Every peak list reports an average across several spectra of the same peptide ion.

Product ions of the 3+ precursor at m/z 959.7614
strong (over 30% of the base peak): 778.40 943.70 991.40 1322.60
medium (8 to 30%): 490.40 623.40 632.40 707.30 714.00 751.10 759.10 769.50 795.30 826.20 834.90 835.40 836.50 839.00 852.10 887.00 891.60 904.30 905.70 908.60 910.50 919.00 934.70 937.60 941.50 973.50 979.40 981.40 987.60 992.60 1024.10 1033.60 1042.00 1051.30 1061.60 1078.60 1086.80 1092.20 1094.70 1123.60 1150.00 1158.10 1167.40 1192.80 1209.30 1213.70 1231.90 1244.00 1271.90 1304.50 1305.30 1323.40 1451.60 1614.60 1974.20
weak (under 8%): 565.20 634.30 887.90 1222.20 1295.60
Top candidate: NDSVESYDWLIEYGSQSPTSEVTDR
ID confidence: confident, 99%
Mods: none | Monoisotopic mass: 2876.2624 Da | Explained intensity: 64% | Backbone bonds with an ion: 15 of 24 | Organism: Schizosaccharomyces pombe | Stretches of unproven order: N1-V4, D8-W9, S15-Q16, P18-T19, S20-E21, T23-R25
Peaks accounted for: {"y4": 490.40, "y8": 904.30, "y9": 991.40, "y13(2+)": 714.00, "y14(2+)": 778.40, "y15(2+)": 834.90, "y16(2+)": 891.60, "y18(2+)": 1042.00, "y19(2+)": 1123.60, "y20(2+)": 1167.40, "y21(2+)": 1231.90, "b7": 795.30, "b10": 1209.30, "b11": 1322.60, "b12": 1451.60, "b13": 1614.60, "b14(2+)": 836.50, "b16(2+)": 943.70, "b17(2+)": 987.60, "b19(2+)": 1086.80, "b22(2+)": 1244.00, "y9-H2O": 973.50, "y12-H2O(2+)": 623.40, "y14-H2O(2+)": 769.50, "y20-H2O(2+)": 1158.10, "b11-H2O": 1304.50, "y12(2+) or b6": 632.40, "y9+i": 992.60, "b11-H2O+i": 1305.30, "b11+i": 1323.40}

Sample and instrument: The sample was obtained from Schizosaccharomyces pombe. Method used for fragmentation: CID. Expect fragment mass errors of up to 0.5 m/z.